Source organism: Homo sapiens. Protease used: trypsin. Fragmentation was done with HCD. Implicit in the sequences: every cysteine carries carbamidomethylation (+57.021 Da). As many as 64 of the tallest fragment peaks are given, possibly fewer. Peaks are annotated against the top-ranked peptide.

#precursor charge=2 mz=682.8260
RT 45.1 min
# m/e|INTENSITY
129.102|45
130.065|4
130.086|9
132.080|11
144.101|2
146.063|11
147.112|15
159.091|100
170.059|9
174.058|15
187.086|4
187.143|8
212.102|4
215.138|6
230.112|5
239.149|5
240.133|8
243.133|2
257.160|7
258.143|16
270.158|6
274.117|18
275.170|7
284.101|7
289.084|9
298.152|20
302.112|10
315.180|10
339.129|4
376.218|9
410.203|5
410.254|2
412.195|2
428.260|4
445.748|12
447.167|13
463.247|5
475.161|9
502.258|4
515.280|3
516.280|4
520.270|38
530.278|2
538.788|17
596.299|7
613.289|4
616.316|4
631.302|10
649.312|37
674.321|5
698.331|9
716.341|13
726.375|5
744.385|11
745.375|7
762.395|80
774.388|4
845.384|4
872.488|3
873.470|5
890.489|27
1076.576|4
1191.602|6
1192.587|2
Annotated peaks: 129.102 = y(1)-H2O, 130.086 = y(1)-NH3, 146.063 = a(1), 147.112 = y(1), 159.091 = Imm-W, 174.058 = b(1), 212.102 = internal-TQ-H2O, 215.138 = internal-LE-CO, 230.112 = internal-TQ, 243.133 = internal-LE, 257.160 = y(2)-H2O, 258.143 = y(2)-NH3, 274.117 = internal-DW-CO, 275.170 = y(2), 289.084 = b(2), 302.112 = internal-DW, 315.180 = internal-WK, 376.218 = y(3), 445.748 = y(8)++, 447.167 = a(3), 463.247 = y(4), 475.161 = b(3), 502.258 = y(5)-H2O, 520.270 = y(5), 530.278 = y(9)-NH3++, 538.788 = y(9)++, 596.299 = y(10)++, 631.302 = y(6)-H2O, 649.312 = y(6), 698.331 = b(5)-H2O, 716.341 = b(5), 744.385 = y(7)-H2O, 745.375 = y(7)-NH3, 762.395 = y(7), 845.384 = b(6), 873.470 = y(8)-NH3, 890.489 = y(8), 1076.576 = y(9), 1191.602 = y(10)
Hits:
  (ac)-MDWKLEGSTQK, 99%
Modified residues: acetylation on the N-terminus | Theoretical neutral mass: 1363.6442 Da | Precursor error: -4.9 ppm | Cleavages seen: 10 of 10 | Source protein: tRNA methyltransferase 10 homolog B (TRMT10B, Q6PF06) | Protein positions: 1-11 | Organism: Homo sapiens